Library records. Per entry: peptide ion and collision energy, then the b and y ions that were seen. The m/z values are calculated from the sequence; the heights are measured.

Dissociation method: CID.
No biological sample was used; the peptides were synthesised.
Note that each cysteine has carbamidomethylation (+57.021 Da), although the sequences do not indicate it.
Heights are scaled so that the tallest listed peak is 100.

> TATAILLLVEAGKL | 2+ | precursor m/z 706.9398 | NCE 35
260.20[5] y2
274.14[1] b3
317.22[6] y3
345.18[2] b4
365.23[1] y7++
388.26[11] y4
458.26[11] b5
478.31[1] y9++
517.30[24] y5
534.85[1] y10++
570.37[3] y11++
571.34[22] b6
616.37[22] y6
641.39[56] b13++
656.42[6] y13++
684.43[100] b7
729.45[13] y7
797.51[71] b8
842.53[11] y8
896.58[65] b9
955.62[10] y9
1025.62[21] b10
1068.70[4] y10
1096.66[19] b11
1139.74[2] y11
1153.68[25] b12
1240.79[2] y12
1281.78[20] b13

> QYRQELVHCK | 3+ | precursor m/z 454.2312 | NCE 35
147.11[2] y1
154.08[1] y2++
222.60[18] y3++
272.14[24] y4++
288.65[3] b4++
292.13[4] b2
307.14[32] y2
328.68[37] y5++
353.17[15] b5++
393.20[4] y6++
409.71[38] b6++
444.20[98] y3
457.23[1] y7++
527.78[15] b8++
535.28[20] y8++
543.27[100] y4
576.29[4] b4
607.79[52] b9++
616.81[51] y9++
656.35[20] y5
705.33[17] b5
785.40[6] y6
818.42[13] b6
913.46[2] y7
917.48[6] b7
1054.54[1] b8

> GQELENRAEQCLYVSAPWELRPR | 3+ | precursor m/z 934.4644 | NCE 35
271.18[11] y4++
272.17[4] y2
315.13[3] b3
414.20[1] b7++
428.21[4] b4
428.27[4] y3
428.74[4] y6++
477.27[100] y7++
512.79[9] y8++
514.24[7] b9++
541.36[12] y4
556.30[7] y9++
557.26[7] b5
578.27[3] b10++
605.84[12] y10++
658.29[14] b11++
670.40[9] y5
671.30[6] b6
687.37[12] y11++
714.83[9] b12++
743.91[11] y12++
796.36[16] b13++
823.93[18] y13++
827.40[16] b7
856.48[14] y6
887.96[42] y14++
889.41[20] b15++
898.44[20] b8
952.48[12] y15++
953.53[46] y7
973.46[2] b17++
988.00[29] y16++
1024.57[12] y8
1027.48[26] b9
1066.05[3] y17++
1066.50[3] b18++
1111.60[33] y9
1131.02[3] b19++
1155.54[10] b10
1187.56[6] b20++
1187.59[6] y19++
1210.67[16] y10
1265.61[36] b21++
1308.65[3] y21++
1314.14[7] b22++
1315.57[5] b11
1372.68[1] y22++
1373.73[8] y11
1428.65[12] b12
1486.82[2] y12
1591.72[4] b13
1690.79[6] b14
1777.82[3] b15
1848.85[8] b16

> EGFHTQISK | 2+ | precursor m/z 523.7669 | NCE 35
147.11[1] y1
187.07[3] b2
234.14[30] y2
236.10[1] b4++
238.15[1] y4++
334.14[2] b3
347.23[12] y3
357.20[34] y6++
407.20[1] b7++
430.73[32] y7++
450.71[11] b8++
459.25[100] y8++
471.20[14] b4
475.29[15] y4
572.25[7] b5
576.34[64] y5
700.30[6] b6
713.39[33] y6
813.39[20] b7
860.46[4] y7
900.42[17] b8
917.48[2] y8

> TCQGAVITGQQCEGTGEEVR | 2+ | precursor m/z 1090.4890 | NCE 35
390.14[3] b3
403.23[5] y3
447.17[1] b4
518.20[5] b5
532.27[2] y4
589.29[20] y5
617.27[12] b6
690.34[7] y6
730.36[16] b7
747.36[27] y7
782.36[1] y14++
831.40[11] b8
867.41[1] y16++
876.41[14] y8
888.42[2] b9
895.92[1] y17++
959.95[20] y18++
1016.48[11] b10
1036.44[32] y9
1039.97[2] y19++
1144.54[9] b11
1164.49[24] y10
1292.55[10] y11
1304.57[7] b12
1349.58[71] y12
1433.61[20] b13
1450.62[100] y13
1490.64[2] b14
1563.71[61] y14
1591.68[8] b15
1648.71[1] b16
1662.78[19] y15
1733.81[3] y16
1777.75[3] b17
1790.83[10] y17
1906.79[3] b18

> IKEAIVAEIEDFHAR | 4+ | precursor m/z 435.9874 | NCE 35
128.41[1] y3+++
175.12[1] y1
186.12[1] b3++
192.11[1] y3++
242.19[1] b2
246.16[1] y2
265.65[5] y4++
278.18[5] b5++
296.48[2] y7+++
323.16[2] y5++
327.71[18] b6++
339.50[1] y8+++
363.18[46] y9+++
363.23[46] b7++
371.23[1] b3
383.21[1] y3
387.68[11] y6++
396.20[35] y10+++
427.75[7] b8++
442.27[2] b4
444.22[21] y7++
484.29[3] b9++
508.74[31] y8++
522.94[1] b14+++
530.28[1] y4
544.26[100] y9++
555.35[19] b5
593.80[20] y10++
606.33[2] b11++
645.31[2] y5
650.34[1] y11++
654.42[12] b6
679.86[1] b12++
725.46[2] b7
774.35[1] y6
783.91[1] b14++
854.50[2] b8
887.44[1] y7
967.58[1] b9
1016.48[1] y8

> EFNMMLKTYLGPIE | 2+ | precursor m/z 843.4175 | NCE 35
261.14[1] y2
277.12[2] b2
358.20[19] y3
391.16[7] b3
415.22[54] y4
498.24[1] b8++
517.30[1] y9++
522.20[5] b4
528.30[23] y5
579.77[1] b9++
636.31[10] b10++
648.34[1] y11++
653.24[15] b5
664.82[2] b11++
691.37[17] y6
705.36[9] y12++
713.35[9] b12++
766.33[29] b6
769.89[27] b13++
778.90[3] y13++
792.41[26] y7
894.42[8] b7
920.51[68] y8
995.47[17] b8
1033.59[57] y9
1158.53[26] b9
1164.63[28] y10
1271.62[100] b10
1295.67[7] y11
1328.64[31] b11
1409.72[6] y12
1425.69[1] b12
1538.77[1] b13
1556.79[1] y13

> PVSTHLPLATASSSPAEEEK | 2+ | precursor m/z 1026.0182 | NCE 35
385.21[1] b4
405.20[1] y3
509.29[1] b10++
522.27[8] b5
534.24[1] y4
544.81[1] b11++
568.26[1] y11++
588.32[1] b12++
603.78[1] y12++
605.28[1] y5
631.84[1] b13++
635.35[34] b6
660.32[1] y13++
675.36[1] b14++
702.33[10] y6
708.85[1] y14++
732.40[1] b7
759.40[1] b16++
765.39[1] y15++
789.36[5] y7
823.92[1] b17++
833.92[3] y16++
845.49[4] b8
876.39[4] y8
884.44[2] y17++
888.44[2] b18++
916.53[8] b9
927.96[7] y18++
952.97[3] b19++
963.43[8] y9
977.49[1] y19++
1017.57[5] b10
1034.46[3] y10
1088.61[6] b11
1135.51[11] y11
1175.64[3] b12
1206.55[7] y12
1262.67[4] b13
1319.63[2] y13
1349.71[7] b14
1416.69[100] y14
1446.76[1] b15
1517.80[1] b16
1529.77[10] y15
1646.84[2] b17
1666.83[2] y16
1767.88[1] y17
1775.88[2] b18
1854.91[1] y18
1904.92[1] b19

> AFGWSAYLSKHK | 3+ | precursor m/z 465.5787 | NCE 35
147.11[1] y1
219.11[14] b2
250.15[1] y4++
276.13[2] b3
284.17[1] y2
388.23[1] y6++
412.27[1] y3
423.75[1] y7++
499.30[1] y4
549.25[1] b5
556.28[1] b10++
560.30[6] y9++
588.81[100] y10++
612.38[1] y5
620.28[1] b6
624.81[1] b11++
662.35[9] y11++
775.45[1] y6
783.35[1] b7
846.48[1] y7
896.43[1] b8
933.52[1] y8
983.46[1] b9

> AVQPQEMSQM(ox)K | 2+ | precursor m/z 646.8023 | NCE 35
294.15[2] y2
299.17[18] b3
320.64[1] y5++
385.16[1] y6++
396.22[1] b4
422.21[2] y3
449.19[1] y7++
497.72[18] y8++
509.24[12] y4
524.28[1] b5
561.75[45] y9++
611.28[1] y10++
640.28[4] y5
653.33[1] b6
769.32[4] y6
784.37[5] b7
871.40[2] b8
897.38[1] y7
994.43[100] y8
999.46[1] b9
1122.49[3] y9
1146.49[2] b10

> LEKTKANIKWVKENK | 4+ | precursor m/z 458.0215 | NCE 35
131.08[1] y2++
147.11[1] y1
186.12[1] b3++
200.80[1] b5+++
224.47[1] b6+++
243.13[10] b2
259.65[1] y4++
261.16[9] y2
268.49[1] y6+++
300.18[1] b8+++
300.69[1] b5++
309.18[1] y5++
311.18[1] y7+++
336.21[1] b6++
342.88[1] b9+++
348.88[1] y8+++
371.23[2] b3
386.89[1] y9+++
390.20[3] y3
393.23[7] b7++
402.22[5] y6++
404.91[3] b10+++
410.57[9] y10+++
466.27[2] y7++
472.28[2] b4
486.95[14] y12+++
513.82[3] b9++
518.29[27] y4
522.81[3] y8++
529.65[100] y13+++
561.66[16] b14+++
572.66[41] y14+++
579.84[5] y9++
600.37[4] b5
606.86[4] b10++
615.35[11] y10++
617.36[4] y5
656.39[6] b11++
671.41[1] b6
679.40[3] y11++
729.92[15] y12++
785.45[6] b7
803.44[6] y6
858.49[1] y14++
898.54[1] b8
931.54[1] y7
1026.63[1] b9
1044.62[1] y8
1158.66[1] y9
1212.71[1] b10
1229.70[1] y10
1311.78[1] b11

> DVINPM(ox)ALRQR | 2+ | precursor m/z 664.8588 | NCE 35
215.10[4] b2
303.18[4] y2
322.20[1] y5++
328.19[4] b3
442.23[5] b4
444.25[8] y7++
459.28[2] y3
501.27[3] y8++
539.28[1] b5
557.81[5] y9++
572.36[2] y4
577.80[1] b10++
607.35[100] y10++
643.40[9] y5
686.32[1] b6
757.35[1] b7
790.44[1] y6
870.44[15] b8
887.49[2] y7
1001.53[1] y8
1026.54[2] b9
1114.61[1] y9
1154.60[5] b10